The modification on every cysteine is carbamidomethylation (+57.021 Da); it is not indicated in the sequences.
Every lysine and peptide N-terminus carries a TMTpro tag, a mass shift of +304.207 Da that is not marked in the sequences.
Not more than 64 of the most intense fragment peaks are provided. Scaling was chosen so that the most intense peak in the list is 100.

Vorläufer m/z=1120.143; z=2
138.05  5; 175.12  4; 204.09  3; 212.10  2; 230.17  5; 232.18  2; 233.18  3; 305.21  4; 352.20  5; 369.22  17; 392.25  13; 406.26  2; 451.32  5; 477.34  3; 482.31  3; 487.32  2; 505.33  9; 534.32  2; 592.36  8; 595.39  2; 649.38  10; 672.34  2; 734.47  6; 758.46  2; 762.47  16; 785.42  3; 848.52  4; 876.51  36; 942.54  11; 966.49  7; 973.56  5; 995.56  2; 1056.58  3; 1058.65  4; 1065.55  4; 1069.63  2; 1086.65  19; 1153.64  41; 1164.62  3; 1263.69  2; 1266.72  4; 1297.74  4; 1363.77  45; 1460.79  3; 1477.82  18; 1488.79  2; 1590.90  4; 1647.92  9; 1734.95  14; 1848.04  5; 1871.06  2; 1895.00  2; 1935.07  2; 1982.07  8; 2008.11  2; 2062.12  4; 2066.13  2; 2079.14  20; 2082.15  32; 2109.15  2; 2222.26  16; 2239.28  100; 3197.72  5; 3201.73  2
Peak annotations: {"p": 2239.28, "y12": 1363.77, "y10": 1153.64, "b6": 876.51, "b8": 1086.65, "y13": 1477.82, "y3": 369.22, "b5": 762.47, "y16": 1734.95, "b1": 392.25, "y8": 942.54, "b4": 649.38, "y15": 1647.92, "b2": 505.33, "b3": 592.36, "a5": 734.47, "b7": 973.56, "y17": 1848.04, "y3-NH3": 352.20, "b10": 1297.74, "a8": 1058.65, "tag ion": 305.21, "y11": 1266.72, "a6": 848.52, "y1": 175.12, "y14": 1590.90, "y4": 482.31, "y13-NH3": 1460.79, "a2": 477.34, "y9": 1056.58, "b15": 1871.06, "b8-NH3": 1069.63, "y6": 758.46, "y5": 595.39, "b2-H2O": 487.32, "internal PNPSYL": 672.34, "internal NP": 212.10}
Rank 1: SISGLNPLPNPSYLLPPR
Estimated confidence: 0.99
Modifications: only the fixed ones
Elemental formula: C97[13C]7H168N24[15N]2O28
Monoisotopic mass: 2238.2697 Da
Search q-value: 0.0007
Source protein: Alpha-internexin (Ina, P23565)
Measured neutral mass: 2238.271 Da
Peptide ends: one end was not made by the enzyme
Order not fixed by the main ion series: P11-S12

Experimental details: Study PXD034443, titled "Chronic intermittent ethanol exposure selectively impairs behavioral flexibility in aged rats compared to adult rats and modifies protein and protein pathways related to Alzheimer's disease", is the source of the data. This one is from Rattus norvegicus. Experimental condition: material: hippocampus; time: aged (70 weeks old at start); tmt mix: ethanol gavage and water gavage rats; fraction: 18. The peptides result from digestion with trypsin. Measurements were performed with Q Exactive HF as the instrument.